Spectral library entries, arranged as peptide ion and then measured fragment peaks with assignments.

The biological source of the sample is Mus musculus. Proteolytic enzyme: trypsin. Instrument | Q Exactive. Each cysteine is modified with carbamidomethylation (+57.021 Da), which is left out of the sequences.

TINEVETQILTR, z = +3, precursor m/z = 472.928
130.086 [3] 142.122 [3] 143.118 [6] 175.119 [29] [y1] 183.113 [4] 185.092 [4] 187.144 [79] [a2] 195.076 [5]
214.155 [4] 215.139 [20] [b2] 216.098 [15] [NE-CO internal] 226.082 [9] [NE-H2O internal] 230.114 [4] [TQ internal] 244.093 [36] [NE internal] 259.140 [7] [y2-NH3] 276.166 [24] [y2]
286.073 [5] 325.151 [5] [NEV-H2O internal] 329.181 [7] [b3] 343.161 [19] [NEV internal] 372.223 [5] [y3-NH3] 389.250 [82] [y3] 458.224 [19] [b4] 488.306 [6]
502.335 [100] [y4] 531.325 [7] 557.290 [6] [b5] 601.393 [7] 613.366 [18] [y5-NH3] 628.378 [18] 630.393 [25] [y5] 731.442 [9] [y6]
842.476 [16] [y7-H2O] 860.482 [9] [y7] 941.541 [6] [y8-H2O] 959.555 [17] [y8]
Conf.: 99%

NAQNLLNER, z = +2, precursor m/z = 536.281
131.118 [3] 141.066 [6] 149.045 [18] 149.050 [1] 156.077 [7] 158.093 [12] [a2] 167.056 [9] 175.119 [11] [y1]
186.088 [6] [b2] 200.103 [3] 221.085 [3] 223.064 [2] 225.043 [3] 225.099 [2] 226.082 [2] 239.095 [7]
242.151 [3] 243.109 [2] 266.999 [2] 269.124 [2] 275.126 [3] 279.109 [3] 280.094 [2] 281.051 [30]
282.051 [6] 283.031 [3] 299.062 [100] 304.162 [7] [y2] 314.147 [7] [b3] 344.977 [16] 355.070 [2] 359.029 [11]
368.344 [2] 401.179 [5] [y3-NH3] 415.037 [32] 418.205 [21] [y3] 434.736 [3] [y7-H2O(2+)] 496.254 [2] 503.107 [2] 531.289 [31] [y4]
629.282 [2] 644.374 [16] [y5] 701.315 [2] 741.392 [3] [y6-NH3] 758.417 [44] [y6] 769.382 [2] 853.426 [3] 868.462 [3] [y7-H2O]
869.453 [14] [y7-NH3] 886.476 [27] [y7] 950.475 [7] 967.496 [22]
Conf.: 99%

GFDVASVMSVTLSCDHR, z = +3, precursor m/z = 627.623
143.118 [3] 159.113 [6] [SV-CO internal] 173.129 [3] [VT-CO internal] 175.119 [15] [y1] 177.102 [100] [a2] 178.053 [3] 187.108 [37] [SV internal] 201.123 [15] [VT internal]
205.097 [31] [b2] 215.103 [16] [DV internal] 229.118 [7] 240.134 [28] [VAS-H2O internal] 258.145 [4] [VAS internal] 263.102 [5] [FD internal] 274.187 [5] 286.139 [5] [DVA internal]
300.138 [6] 312.178 [75] [y2] 320.124 [48] [b3] 333.177 [4] 355.161 [15] 548.613 [4] 587.236 [7] [y4] 674.268 [36] [y5]
687.345 [16] 787.350 [28] [y6] 888.399 [56] [y7] 915.453 [7] 987.468 [25] [y8] 1074.501 [55] [y9] 1188.517 [5] [y10-NH3] 1205.545 [38] [y10]
Conf.: 99%

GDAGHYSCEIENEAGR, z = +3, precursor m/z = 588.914
145.061 [6] [a2] 155.082 [3] 158.093 [8] [y1-NH3] 173.056 [4] [b2] 175.120 [10] [y1] 195.088 [4] [GH internal] 197.129 [7] 199.072 [5]
215.115 [4] [y2-NH3] 215.140 [4] 226.083 [7] [b3-H2O] 232.141 [15] [y2] 244.093 [7] [b3] 266.126 [6] [AGH internal] 273.120 [4] 286.152 [5] [y3-NH3]
290.081 [4] [CE internal] 301.130 [4] [HY internal] 303.178 [31] [y3] 323.208 [4] 338.099 [4] 351.204 [4] 355.126 [4] 376.725 [17]
405.236 [6] 410.179 [9] [a5] 414.211 [7] [y4-H2O] 429.189 [4] [AGHY internal] 432.222 [19] [y4] 438.175 [11] [b5] 453.763 [46] 489.177 [4] [b9(2+)]
499.300 [8] 508.788 [5] 516.221 [6] 529.238 [11] [y5-NH3] 546.265 [65] [y5] 556.322 [30] 573.243 [7] [a6] 601.239 [17] [b6]
640.271 [4] 655.390 [5] 657.297 [28] [y6-H2O] 658.284 [16] [y6-NH3] 670.260 [5] [b7-H2O] 675.308 [100] [y6] 686.276 [8] 688.271 [15] [b7]
734.258 [4] 739.281 [4] 752.443 [20] 757.292 [5] 788.392 [24] [y7] 805.296 [7] 809.465 [21] 830.291 [6] [b8-H2O]
848.302 [16] [b8] 886.335 [9] 906.518 [83] 917.435 [5] [y8] 949.351 [9] [a9] 959.333 [6] [b9-H2O] 977.345 [58] [b9] 1090.429 [8] [b10]
Conf.: 99%

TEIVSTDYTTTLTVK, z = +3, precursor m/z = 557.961
130.086 [15] [y1-NH3] 133.043 [3] 136.076 [78] [Y immonium] 140.071 [16] 143.081 [4] 147.113 [15] [y1] 153.066 [3] 157.097 [4]
159.113 [3] 165.102 [5] 167.082 [4] 168.065 [5] 171.077 [5] 173.129 [4] [TV-CO internal] 175.119 [5] 178.053 [4]
185.092 [14] 185.165 [21] [IV-CO internal] 192.102 [5] 197.128 [6] [TL-H2O internal] 201.123 [5] [TV internal] 203.102 [65] [a2] 213.160 [16] [IV internal] 215.139 [5] [TL internal]
217.097 [4] 231.097 [100] [b2] 246.181 [16] [y2] 265.116 [4] [YT internal] 267.116 [7] 286.103 [4] [STD-H2O internal] 286.139 [7] 298.159 [5]
298.176 [13] 303.213 [5] 304.114 [7] [STD internal] 326.171 [5] [b3-H2O] 330.145 [4] 344.181 [49] [b3] 347.229 [27] [y3] 351.212 [5]
399.223 [7] 403.182 [4] [VSTD internal] 417.234 [5] [TTTL internal] 443.249 [15] [b4] 460.312 [18] [y4] 500.270 [4] 543.289 [5] 561.360 [29] [y5]
591.816 [33] 631.351 [8] 644.396 [6] [y6-H2O] 662.408 [73] [y6] 727.437 [8] 745.441 [7] [y7-H2O] 754.419 [8] 758.392 [8]
763.456 [51] [y7] 842.414 [5] 926.513 [13] [y8] 1005.527 [5] 1023.537 [6] [y9-H2O] 1085.572 [14] 1110.140 [6] 1193.604 [5]
Conf.: 99%